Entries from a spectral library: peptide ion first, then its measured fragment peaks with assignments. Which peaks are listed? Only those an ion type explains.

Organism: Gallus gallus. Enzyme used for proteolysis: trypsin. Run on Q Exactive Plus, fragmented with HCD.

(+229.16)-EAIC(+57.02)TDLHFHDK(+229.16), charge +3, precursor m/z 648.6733
110.071 100 imm. H
120.081 13 imm. F
133.043 10 imm. C(cam)
230.170 93 whole tag
314.683 9 y(3)^2
359.213 13 b(1)
376.275 64 y(1)
430.245 10 b(2)
456.743 8 y(5)^2
491.304 26 y(2)
543.334 9 b(3)
585.296 10 b(8)^2
628.358 40 y(3)
775.418 23 y(4)
919.435 65 b(6)
1032.524 30 b(7)
1140.578 15 y(7)
Certainty: 0.99

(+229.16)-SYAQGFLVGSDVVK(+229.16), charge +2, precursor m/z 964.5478
230.170 93 whole tag
317.202 38 b(1)
376.274 100 y(1)
452.273 12 a(2)
462.257 9 b(2)-H2O
475.341 39 y(2)
480.268 24 b(2)
523.310 11 a(3)
551.301 37 b(3)
574.413 60 y(3)
679.362 43 b(4)
736.384 31 b(5)
776.468 16 y(5)
833.492 66 y(6)
855.456 22 a(6)
883.455 54 b(6)
932.558 36 y(7)
955.547 33 prec-H2O^2
956.035 24 prec-NH3^2
996.532 75 b(7)
1045.646 28 y(8)
1095.591 45 b(8)
1152.617 10 b(9)
1249.728 24 y(10)
1354.671 29 b(11)
1448.835 15 y(12)
1453.743 16 b(12)
Certainty: 0.99

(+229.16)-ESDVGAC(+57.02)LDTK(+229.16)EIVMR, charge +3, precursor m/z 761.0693
133.043 14 imm. C(cam)
175.118 64 y(1)
230.169 87 whole tag
289.132 11 y(2)-NH3
331.217 14 a(1)
359.213 22 b(1)
553.332 100 y(7)^2
561.270 74 b(3)
602.329 27 y(8)-NH3^2
602.830 28 y(8)-NH3^2 M+1
660.339 18 b(4)
717.358 22 b(5)
747.399 15 y(10)^2
755.065 23 prec-H2O^3
788.391 28 b(6)
811.428 16 y(12)^2
817.926 11 b(11)^2
860.966 45 y(13)^2
882.443 50 b(12)^2
938.987 19 b(13)^2
961.996 18 y(15)^2
988.524 23 b(14)^2
1054.032 38 b(15)^2
1105.659 10 y(7)
1176.533 34 b(9)
Certainty: 0.99

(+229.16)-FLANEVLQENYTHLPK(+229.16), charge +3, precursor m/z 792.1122
101.071 4 imm. Q
102.055 4 imm. E
110.071 29 imm. H
120.080 7 imm. F
136.075 9 imm. Y
223.154 5 int. HL-CO
230.168 22 whole tag
239.112 4 int. TH
242.148 5 int. LQ
244.091 3 int. NE
251.148 6 int. HL
258.108 3 int. QE
362.237 3 y(4)^2
376.273 18 y(1)
377.236 7 b(1)
473.325 100 y(2)
490.317 6 b(2)
561.357 7 b(3)
586.408 17 y(3)
675.399 7 b(4)
723.466 7 y(4)
786.432 5 prec-NH3^3
804.439 28 b(5)
824.518 5 y(5)
894.952 4 b(13)^2
903.507 30 b(6)
1016.590 16 b(7)
1144.656 6 b(8)
1273.682 4 b(9)
1387.734 4 b(10)
Certainty: 0.99